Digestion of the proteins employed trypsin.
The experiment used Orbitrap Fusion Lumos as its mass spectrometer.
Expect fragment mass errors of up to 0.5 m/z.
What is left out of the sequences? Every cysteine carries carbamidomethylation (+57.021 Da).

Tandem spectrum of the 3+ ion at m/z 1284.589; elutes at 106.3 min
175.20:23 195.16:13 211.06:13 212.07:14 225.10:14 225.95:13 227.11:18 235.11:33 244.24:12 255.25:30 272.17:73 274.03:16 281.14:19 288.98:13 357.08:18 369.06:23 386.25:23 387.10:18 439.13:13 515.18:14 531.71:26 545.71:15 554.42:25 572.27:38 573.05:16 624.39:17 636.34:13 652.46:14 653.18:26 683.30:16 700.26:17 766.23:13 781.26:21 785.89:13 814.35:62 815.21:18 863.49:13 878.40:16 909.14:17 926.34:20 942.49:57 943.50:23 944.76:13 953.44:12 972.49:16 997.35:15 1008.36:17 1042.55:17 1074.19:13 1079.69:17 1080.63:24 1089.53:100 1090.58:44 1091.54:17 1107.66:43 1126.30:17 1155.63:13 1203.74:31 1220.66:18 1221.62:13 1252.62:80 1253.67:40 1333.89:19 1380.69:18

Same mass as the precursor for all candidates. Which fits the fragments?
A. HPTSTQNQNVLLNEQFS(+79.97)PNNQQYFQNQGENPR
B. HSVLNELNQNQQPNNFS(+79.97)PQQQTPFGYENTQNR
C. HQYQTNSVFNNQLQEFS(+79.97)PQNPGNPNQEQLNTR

Answer A: HPTSTQNQNVLLNEQFS(+79.97)PNNQQYFQNQGENPR.

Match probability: 0.99
Matched peaks:
175.20  y1
212.07  b4^2
235.11  b2
272.17  y2
386.25  y3
515.18  y4
554.42  b10^2
572.27  y5
624.39  a6
652.46  b6
683.30  y6-17
700.26  y6
814.35  y7
815.21  y7 isotope
926.34  b16^2
942.49  y8
943.50  y8 isotope
1008.36  b9
1089.53  y9
1090.58  y9 isotope
1107.66  b10
1220.66  b11
1221.62  b11 isotope
1252.62  y10
1253.67  y10 isotope
1380.69  y11